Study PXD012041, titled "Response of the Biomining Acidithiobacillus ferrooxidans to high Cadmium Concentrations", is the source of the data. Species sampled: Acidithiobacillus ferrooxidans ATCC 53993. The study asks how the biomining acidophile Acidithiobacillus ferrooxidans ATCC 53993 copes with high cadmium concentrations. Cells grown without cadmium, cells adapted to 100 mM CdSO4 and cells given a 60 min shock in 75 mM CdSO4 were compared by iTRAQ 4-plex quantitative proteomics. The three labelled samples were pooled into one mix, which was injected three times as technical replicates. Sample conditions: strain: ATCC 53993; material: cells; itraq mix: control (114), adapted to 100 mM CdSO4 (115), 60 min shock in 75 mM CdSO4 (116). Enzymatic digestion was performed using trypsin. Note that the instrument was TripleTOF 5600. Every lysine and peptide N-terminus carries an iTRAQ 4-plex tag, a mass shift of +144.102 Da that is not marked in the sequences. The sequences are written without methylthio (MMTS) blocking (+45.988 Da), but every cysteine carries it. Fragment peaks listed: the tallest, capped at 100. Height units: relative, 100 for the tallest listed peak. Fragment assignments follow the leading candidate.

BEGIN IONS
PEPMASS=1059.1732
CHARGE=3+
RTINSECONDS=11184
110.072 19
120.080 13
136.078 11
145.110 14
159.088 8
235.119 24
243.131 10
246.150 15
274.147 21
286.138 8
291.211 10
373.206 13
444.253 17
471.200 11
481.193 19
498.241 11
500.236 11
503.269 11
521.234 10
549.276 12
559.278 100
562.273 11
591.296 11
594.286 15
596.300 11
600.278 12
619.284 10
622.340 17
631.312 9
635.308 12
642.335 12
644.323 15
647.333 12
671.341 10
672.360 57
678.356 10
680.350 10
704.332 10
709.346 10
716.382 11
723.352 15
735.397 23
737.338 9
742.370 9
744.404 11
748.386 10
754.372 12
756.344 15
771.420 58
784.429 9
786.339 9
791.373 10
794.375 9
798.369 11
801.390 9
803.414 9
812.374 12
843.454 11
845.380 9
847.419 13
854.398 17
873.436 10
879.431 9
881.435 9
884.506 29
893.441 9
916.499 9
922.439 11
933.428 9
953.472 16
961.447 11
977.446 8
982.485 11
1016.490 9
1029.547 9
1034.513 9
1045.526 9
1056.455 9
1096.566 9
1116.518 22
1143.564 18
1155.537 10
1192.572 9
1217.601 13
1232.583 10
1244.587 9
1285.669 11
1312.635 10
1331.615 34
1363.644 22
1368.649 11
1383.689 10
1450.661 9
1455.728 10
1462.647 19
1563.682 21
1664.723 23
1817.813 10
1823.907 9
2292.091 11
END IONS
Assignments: 110.072 immonium H | 120.080 immonium F | 136.078 immonium Y | 159.088 immonium W | 274.147 b1 | 286.138 int. VAD | 444.253 b3 | 559.278 b4 | 672.360 b5 | 723.352 y5 | 771.420 b6 | 854.398 y6 | 884.506 b7 | 953.472 y7 | 1116.518 y8 | 1244.587 y9 | 1331.615 y10 | 1462.647 y11 | 1563.682 y12 | 1664.723 y13
Possible identities:
1. EVADIVLPHMDFTTMSQYVMAQYWR, probability 0.99
Modified residues: only the fixed ones
Theoretical neutral mass: 3174.5099 Da
Explained intensity: 37%
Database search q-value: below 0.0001
Taxon: Acidithiobacillus ferrooxidans
Neutral mass: 3174.498 Da
Residues whose order the peaks leave open: V2-A3, P8-F12, A21-R25